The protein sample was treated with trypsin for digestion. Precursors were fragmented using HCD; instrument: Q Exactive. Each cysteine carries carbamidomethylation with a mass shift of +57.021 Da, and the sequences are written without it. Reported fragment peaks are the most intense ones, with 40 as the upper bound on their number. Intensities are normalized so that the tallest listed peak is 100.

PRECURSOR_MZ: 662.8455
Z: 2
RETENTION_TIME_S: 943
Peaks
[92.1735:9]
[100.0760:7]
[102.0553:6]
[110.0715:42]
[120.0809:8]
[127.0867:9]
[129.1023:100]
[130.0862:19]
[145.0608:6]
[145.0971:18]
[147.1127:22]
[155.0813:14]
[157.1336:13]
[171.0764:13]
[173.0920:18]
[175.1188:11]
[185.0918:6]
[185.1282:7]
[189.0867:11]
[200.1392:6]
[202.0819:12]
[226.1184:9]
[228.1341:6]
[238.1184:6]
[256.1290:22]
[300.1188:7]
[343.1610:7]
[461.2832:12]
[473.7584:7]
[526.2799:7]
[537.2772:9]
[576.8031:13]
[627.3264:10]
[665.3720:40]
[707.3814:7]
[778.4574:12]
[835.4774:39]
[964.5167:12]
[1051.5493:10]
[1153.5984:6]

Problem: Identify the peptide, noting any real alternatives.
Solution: ATTSEGLGFTGRK (prob. 0.99)

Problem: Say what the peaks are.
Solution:
102.0553 E immonium
120.0809 F immonium
129.1023 y1-H2O
130.0862 y1-NH3
145.0971 a2
147.1127 y1
155.0813 b2-H2O
171.0764 internal TS-H2O
173.0920 b2
189.0867 internal TS
228.1341 internal GLG
256.1290 b3-H2O
343.1610 b4-H2O
461.2832 y4
473.7584 y9-H2O++
526.2799 y10++
576.8031 y11++
627.3264 y12++
665.3720 y6
778.4574 y7
835.4774 y8
964.5167 y9
1051.5493 y10